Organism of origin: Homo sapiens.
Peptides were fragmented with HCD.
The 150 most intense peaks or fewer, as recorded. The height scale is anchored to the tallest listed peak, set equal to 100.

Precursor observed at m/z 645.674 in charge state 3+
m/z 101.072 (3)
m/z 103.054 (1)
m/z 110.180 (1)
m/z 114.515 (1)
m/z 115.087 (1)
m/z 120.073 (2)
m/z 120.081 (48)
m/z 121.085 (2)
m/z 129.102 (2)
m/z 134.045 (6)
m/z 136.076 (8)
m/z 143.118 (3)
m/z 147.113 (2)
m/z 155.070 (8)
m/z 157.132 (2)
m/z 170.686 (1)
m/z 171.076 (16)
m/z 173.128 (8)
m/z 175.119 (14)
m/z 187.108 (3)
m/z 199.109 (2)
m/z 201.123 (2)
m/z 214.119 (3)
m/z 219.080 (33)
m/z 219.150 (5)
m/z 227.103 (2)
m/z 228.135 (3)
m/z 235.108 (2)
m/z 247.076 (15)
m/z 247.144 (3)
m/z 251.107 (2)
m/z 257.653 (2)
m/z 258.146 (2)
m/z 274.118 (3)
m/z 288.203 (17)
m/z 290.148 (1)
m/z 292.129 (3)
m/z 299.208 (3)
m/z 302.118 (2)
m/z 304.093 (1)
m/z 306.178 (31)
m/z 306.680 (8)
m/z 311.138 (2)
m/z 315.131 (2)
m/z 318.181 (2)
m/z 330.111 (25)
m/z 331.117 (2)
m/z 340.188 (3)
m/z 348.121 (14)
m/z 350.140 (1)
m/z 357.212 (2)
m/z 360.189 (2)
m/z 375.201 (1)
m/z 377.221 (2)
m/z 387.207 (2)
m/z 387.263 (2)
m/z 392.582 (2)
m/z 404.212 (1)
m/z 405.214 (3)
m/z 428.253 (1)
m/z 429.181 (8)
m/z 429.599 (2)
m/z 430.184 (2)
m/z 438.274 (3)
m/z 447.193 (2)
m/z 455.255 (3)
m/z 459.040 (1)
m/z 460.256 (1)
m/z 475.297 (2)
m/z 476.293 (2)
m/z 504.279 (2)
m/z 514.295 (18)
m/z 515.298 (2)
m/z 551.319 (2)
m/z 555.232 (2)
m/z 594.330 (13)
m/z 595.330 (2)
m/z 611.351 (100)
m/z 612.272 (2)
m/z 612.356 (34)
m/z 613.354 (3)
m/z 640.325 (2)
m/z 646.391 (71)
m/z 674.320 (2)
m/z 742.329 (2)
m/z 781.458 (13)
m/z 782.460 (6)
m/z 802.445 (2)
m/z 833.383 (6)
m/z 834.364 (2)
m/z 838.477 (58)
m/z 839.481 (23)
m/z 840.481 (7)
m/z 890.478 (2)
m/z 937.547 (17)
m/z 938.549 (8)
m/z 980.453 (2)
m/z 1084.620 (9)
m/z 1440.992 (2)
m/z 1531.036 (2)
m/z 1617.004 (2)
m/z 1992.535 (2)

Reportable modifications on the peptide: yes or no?
No, there is none to report.

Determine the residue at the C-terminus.
R, arginine.

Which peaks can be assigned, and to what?
- y1, 175.119
- y2, 288.203
- y4, 514.295
- y4(2+), 257.653
- y5, 611.351
- y5(2+), 306.178
- y7, 781.458
- y8, 838.477
- y9, 937.547
- y10, 1084.620
- b2, 247.076
- b3, 348.121
- b4, 447.193
- y5-NH3, 594.330
- b3-H2O, 330.111
- b4-H2O, 429.181
- b8-H2O, 833.383
- b9-H2O, 980.453
- a2, 219.080
- int. TV-CO, 173.128
- int. PE-CO, 199.109
- int. TV, 201.123
- int. VGG, 214.119
- int. VF-CO, 219.150
- int. PE, 227.103
- int. GGL, 228.135
- int. FS, 235.108
- int. VF, 247.144
- int. SGL, 258.146
- int. FSG-H2O, 274.118
- int. FSG, 292.129
- int. GLF, 318.181
- int. PEL, 340.188
- int. FSGL, 405.214
- imm. F, 120.081
- imm. F iso1, 121.085
- y5(2+) iso1, 306.680
- b3-H2O iso1, 331.117
- b4-H2O iso1, 430.184
- y4 iso1, 515.298
- y5-NH3 iso1, 595.330
- y5 iso1, 612.356
- y5 iso2, 613.354
- y7 iso1, 782.460
- y8 iso1, 839.481
- y8 iso2, 840.481
- y9 iso1, 938.549

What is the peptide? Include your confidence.
DMTVFSGLFVGGLPPELR
Conf.: near certain, 99%